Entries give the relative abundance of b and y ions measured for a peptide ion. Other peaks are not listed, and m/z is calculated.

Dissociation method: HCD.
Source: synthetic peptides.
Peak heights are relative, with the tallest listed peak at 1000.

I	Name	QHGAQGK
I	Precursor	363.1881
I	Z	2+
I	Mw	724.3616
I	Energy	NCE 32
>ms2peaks
147.113=405 [y(1)] | 204.134=682 [y(2)] | 266.125=81 [b(2)] | 299.159=408 [y(6)^2] | 323.146=29 [b(3)] | 332.193=143 [y(3)] | 394.183=208 [b(4)] | 403.230=121 [y(4)]
460.251=1000 [y(5)] | 579.263=95 [b(6)] | 597.310=109 [y(6)]

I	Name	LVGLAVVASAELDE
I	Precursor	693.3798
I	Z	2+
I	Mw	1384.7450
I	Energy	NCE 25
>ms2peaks
148.060=603 [y(1)] | 263.087=1000 [y(2)] | 270.181=88 [b(3)] | 376.171=237 [y(3)] | 383.265=97 [b(4)] | 454.302=222 [b(5)] | 505.214=74 [y(4)] | 553.371=522 [b(6)]
652.439=220 [b(7)] | 663.283=160 [y(6)] | 723.476=163 [b(8)] | 734.320=247 [y(7)] | 810.508=83 [b(9)] | 833.389=257 [y(8)] | 881.545=121 [b(10)] | 1010.588=431 [b(11)]
1123.672=90 [b(12)] | 1238.699=102 [b(13)]

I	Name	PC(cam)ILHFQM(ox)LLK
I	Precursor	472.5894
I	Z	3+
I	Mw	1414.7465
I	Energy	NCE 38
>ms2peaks
147.113=1000 [y(1)] | 187.144=163 [y(3)^2] | 258.091=514 [b(2)] | 260.197=325 [y(2)] | 311.163=115 [b(5)^2] | 371.175=548 [b(3)] | 448.726=872 [b(7)^2] | 466.755=189 [y(7)^2]
484.259=239 [b(4)] | 522.244=291 [b(8)^2] | 621.318=218 [b(5)] | 768.386=106 [b(6)] | 795.443=160 [y(6)] | 896.445=156 [b(7)]

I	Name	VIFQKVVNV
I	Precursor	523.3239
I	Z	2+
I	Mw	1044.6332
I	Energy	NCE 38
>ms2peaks
118.086=223 [y(1)] | 213.160=1000 [b(2)] | 232.129=420 [y(2)] | 331.198=100 [y(3)] | 360.228=90 [b(3)] | 430.266=26 [y(4)] | 488.287=78 [b(4)] | 558.361=407 [y(5)]
616.382=196 [b(5)] | 686.420=111 [y(6)] | 715.450=250 [b(6)] | 814.519=42 [b(7)] | 833.488=157 [y(7)] | 946.572=14 [y(8)]

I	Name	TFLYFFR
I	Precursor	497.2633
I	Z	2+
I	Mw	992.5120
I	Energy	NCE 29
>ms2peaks
175.119=97 [y(1)] | 249.123=510 [b(2)] | 322.187=42 [y(2)] | 362.207=57 [b(3)] | 469.256=245 [y(3)] | 632.319=581 [y(4)] | 745.403=1000 [y(5)]

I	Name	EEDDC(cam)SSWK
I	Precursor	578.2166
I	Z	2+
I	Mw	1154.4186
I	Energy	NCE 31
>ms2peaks
147.113=407 [y(1)] | 259.092=119 [b(2)] | 333.192=391 [y(2)] | 334.147=60 [y(5)^2] | 391.661=34 [y(6)^2] | 420.224=368 [y(3)] | 449.174=52 [y(7)^2] | 507.256=683 [y(4)]
667.287=665 [y(5)] | 782.314=467 [y(6)] | 897.341=1000 [y(7)] | 1026.383=73 [y(8)]

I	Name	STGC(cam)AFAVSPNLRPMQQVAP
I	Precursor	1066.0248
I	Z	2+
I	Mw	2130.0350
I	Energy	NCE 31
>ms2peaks
116.071=65 [y(1)] | 187.108=68 [y(2)] | 189.087=31 [b(2)] | 246.108=11 [b(3)] | 406.139=57 [b(4)] | 477.176=86 [b(5)] | 624.245=60 [b(6)] | 695.282=102 [b(7)]
770.387=29 [y(7)] | 794.350=63 [b(8)] | 795.382=6 [b(15)^2] | 859.411=9 [b(16)^2] | 881.382=32 [b(9)] | 923.440=32 [b(17)^2] | 926.488=80 [y(8)] | 972.975=14 [b(18)^2]
1008.493=12 [b(19)^2] | 1039.572=35 [y(9)] | 1153.615=36 [y(10)] | 1250.667=773 [y(11)] | 1337.699=1000 [y(12)] | 1361.663=167 [b(13)] | 1436.768=430 [y(13)] | 1507.805=369 [y(14)]
1589.756=31 [b(15)] | 1654.873=191 [y(15)] | 1717.815=31 [b(16)] | 1725.911=59 [y(16)] | 1845.873=10 [b(17)] | 1944.942=17 [b(18)]